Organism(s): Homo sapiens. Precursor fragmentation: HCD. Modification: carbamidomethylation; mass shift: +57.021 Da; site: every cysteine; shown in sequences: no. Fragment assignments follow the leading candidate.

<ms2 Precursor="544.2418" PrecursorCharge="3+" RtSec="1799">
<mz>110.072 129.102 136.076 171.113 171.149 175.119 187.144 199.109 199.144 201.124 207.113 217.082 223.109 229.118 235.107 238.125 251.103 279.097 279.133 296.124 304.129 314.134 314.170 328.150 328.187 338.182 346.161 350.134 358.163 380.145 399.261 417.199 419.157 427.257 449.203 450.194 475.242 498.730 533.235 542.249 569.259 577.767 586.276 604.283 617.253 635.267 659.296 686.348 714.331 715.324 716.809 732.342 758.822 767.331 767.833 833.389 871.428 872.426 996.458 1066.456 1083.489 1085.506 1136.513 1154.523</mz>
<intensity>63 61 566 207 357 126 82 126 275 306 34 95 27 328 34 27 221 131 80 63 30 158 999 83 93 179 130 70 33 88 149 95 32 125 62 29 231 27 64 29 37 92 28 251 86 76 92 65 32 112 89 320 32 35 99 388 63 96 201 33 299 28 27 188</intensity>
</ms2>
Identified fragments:
ion	m/z
y1	175.119
y2	338.182
y3	475.242
y3^2	238.125
y4	604.283
y5	732.342
y6	833.389
y6^2	417.199
y7	996.458
y7^2	498.730
y8	1083.489
y8^2	542.249
y9	1154.523
y9^2	577.767
y10^2	659.296
y11^2	716.809
y12^2	767.331
b2	199.109
b3	314.134
b6	635.267
y4-H2O	586.276
y5-H2O	714.331
y5-NH3^2	358.163
y8-NH3	1066.456
y9-H2O	1136.513
y12-NH3^2	758.822
b3-H2O	296.124
b6-H2O	617.253
a2	171.113
internal-YA-CO	207.113
internal-TD	217.082
internal-SY-CO	223.109
internal-YA	235.107
internal-SY	251.103
internal-DY	279.097
internal-DYA	350.134
internal-TDY	380.145
immonium H	110.072
immonium Y	136.076
Proposed peptide: PTDYASYTQEHYR
Posterior probability: 99%
PTMs: none | Monoisotopic mass: 1629.7059 Da | Protein's organism: Homo sapiens